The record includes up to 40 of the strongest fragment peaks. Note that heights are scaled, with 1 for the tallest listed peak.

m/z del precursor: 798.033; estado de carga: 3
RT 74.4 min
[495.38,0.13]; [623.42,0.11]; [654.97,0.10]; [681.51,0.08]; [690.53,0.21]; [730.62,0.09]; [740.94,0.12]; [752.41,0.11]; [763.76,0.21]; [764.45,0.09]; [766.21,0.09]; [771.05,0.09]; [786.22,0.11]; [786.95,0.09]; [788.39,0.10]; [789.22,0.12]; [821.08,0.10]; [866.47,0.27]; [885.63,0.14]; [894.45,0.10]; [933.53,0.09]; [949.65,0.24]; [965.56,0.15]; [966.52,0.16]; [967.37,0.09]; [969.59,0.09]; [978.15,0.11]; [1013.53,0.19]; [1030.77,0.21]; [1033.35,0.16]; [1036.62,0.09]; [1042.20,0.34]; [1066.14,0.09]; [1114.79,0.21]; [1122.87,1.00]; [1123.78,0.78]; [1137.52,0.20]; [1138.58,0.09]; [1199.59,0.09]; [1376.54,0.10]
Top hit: SM[Oxidation]ADKLAAEIM[Oxidation]DAFNEQGGAYK, firm, 99%
Mods: oxidation on M2 and oxidation on M11 | Chemical formula: C101H158N26O37S2 | Cleavages seen: 10 of 21 | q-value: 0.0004 | Taxon: Bacteroides thetaiotaomicron | Measured neutral mass: 2391.077 Da | Order not shown by the fragments: S1-E9, I10-M11, G19-A20, Y21-K22
Annotation: 1042.20 is b20²⁺; 866.47 is y8; 949.65 is b17²⁺; 690.53 is b13²⁺; 1013.53 is y9; 885.63 is b16²⁺; 495.38 is y5; 623.42 is y6; 752.41 is y7; 978.15 is b18²⁺; 654.97 is b12²⁺; 821.08 is b15²⁺; 933.53 is b9; 1199.59 is y11; 730.62 is y13²⁺; 681.51 is b13-H2O²⁺

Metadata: Taxon: Bacteroides thetaiotaomicron. Conditions of this sample: strain: 3731. Proteolytic enzyme: trypsin. The fragmentation method was CID, and the measurements were made on LTQ Orbitrap Classic. Fragment m/z values are accurate only to about 0.5.